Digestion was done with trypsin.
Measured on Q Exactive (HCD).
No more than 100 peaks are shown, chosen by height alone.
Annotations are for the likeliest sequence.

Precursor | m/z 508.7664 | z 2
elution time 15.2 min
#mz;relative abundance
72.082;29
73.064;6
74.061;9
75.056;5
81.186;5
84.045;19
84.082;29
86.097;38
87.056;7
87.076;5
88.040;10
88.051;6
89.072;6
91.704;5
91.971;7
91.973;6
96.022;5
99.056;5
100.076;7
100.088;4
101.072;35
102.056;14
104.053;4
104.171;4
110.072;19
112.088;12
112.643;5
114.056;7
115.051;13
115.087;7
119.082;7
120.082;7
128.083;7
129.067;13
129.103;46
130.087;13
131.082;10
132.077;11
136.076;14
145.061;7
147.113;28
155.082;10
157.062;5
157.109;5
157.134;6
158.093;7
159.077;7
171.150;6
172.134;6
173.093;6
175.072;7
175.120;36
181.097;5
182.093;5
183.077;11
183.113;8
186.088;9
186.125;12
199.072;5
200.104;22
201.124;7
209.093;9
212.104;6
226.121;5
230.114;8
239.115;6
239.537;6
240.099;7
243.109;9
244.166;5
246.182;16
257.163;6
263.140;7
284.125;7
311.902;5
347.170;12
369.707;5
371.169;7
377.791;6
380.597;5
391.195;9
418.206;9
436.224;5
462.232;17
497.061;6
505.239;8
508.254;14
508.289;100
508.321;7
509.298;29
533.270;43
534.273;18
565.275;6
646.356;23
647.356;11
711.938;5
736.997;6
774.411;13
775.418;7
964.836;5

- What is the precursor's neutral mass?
  Multiplying (m/z − 1.00728) by 2 gives a neutral mass of 1015.518 Da.

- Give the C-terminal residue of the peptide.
  It is arginine (R).

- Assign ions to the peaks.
  175.12 (y1), 391.20 (y3), 462.23 (y4), 533.27 (y5), 646.36 (y6), 774.41 (y7), 115.05 (b2), 243.11 (b3), 371.17 (b4), 157.11 (y1-H2O), 158.09 (y1-NH3), 87.06 (a2), 212.10 (int AAS-H2O), 230.11 (int AAS), 84.05 (immonium E-H2O), 86.10 (immonium L/I), 101.07 (immonium Q), 102.06 (immonium E), 112.09 (immonium R-NH3), 534.27 (y5 iso1), 647.36 (y6 iso1), 775.42 (y7 iso1)

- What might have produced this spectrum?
    GGQQLAASER: 99%

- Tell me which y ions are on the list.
  y1, y3, y4, y5, y6 and y7.